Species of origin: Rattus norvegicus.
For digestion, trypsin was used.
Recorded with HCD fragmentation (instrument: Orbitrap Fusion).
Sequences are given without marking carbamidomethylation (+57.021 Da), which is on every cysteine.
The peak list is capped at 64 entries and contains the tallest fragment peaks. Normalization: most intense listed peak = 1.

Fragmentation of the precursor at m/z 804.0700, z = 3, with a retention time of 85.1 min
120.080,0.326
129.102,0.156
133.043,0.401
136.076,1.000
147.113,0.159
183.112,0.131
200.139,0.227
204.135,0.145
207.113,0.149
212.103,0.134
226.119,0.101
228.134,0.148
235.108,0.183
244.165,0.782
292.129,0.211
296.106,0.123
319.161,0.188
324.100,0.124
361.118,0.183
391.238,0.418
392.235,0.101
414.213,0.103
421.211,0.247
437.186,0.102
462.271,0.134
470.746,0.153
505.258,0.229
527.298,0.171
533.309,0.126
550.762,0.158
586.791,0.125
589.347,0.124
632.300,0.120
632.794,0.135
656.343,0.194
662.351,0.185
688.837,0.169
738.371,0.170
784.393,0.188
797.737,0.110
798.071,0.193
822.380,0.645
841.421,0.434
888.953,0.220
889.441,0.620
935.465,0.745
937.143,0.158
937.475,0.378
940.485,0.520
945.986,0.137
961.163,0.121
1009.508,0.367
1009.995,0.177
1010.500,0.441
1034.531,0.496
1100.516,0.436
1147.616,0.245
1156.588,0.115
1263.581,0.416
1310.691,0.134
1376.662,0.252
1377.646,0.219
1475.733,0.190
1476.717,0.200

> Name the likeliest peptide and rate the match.
HYIIEQGVCYLVLCEAAFPK
Confidence: firm, 99%

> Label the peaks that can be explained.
{"120.080": "imm F", "129.102": "y1-H2O", "133.043": "imm C(cam)", "136.076": "imm Y", "147.113": "y1", "244.165": "y2", "296.106": "internal CY-CO", "324.100": "internal CY", "361.118": "internal CEA", "391.238": "y3", "414.213": "b3", "421.211": "b7^2", "437.186": "internal CYL", "462.271": "y4", "470.746": "b8^2", "527.298": "b4", "533.309": "y5", "550.762": "b9^2", "632.300": "b10^2", "656.343": "b5", "662.351": "y6", "688.837": "b11^2", "738.371": "b12^2", "784.393": "b6", "798.071": "prec-H2O^3", "822.380": "y7", "841.421": "b7", "935.465": "y8", "940.485": "b8", "1034.531": "y9", "1100.516": "b9", "1147.616": "y10", "1263.581": "b10", "1310.691": "y11", "1376.662": "b11", "1475.733": "b12"}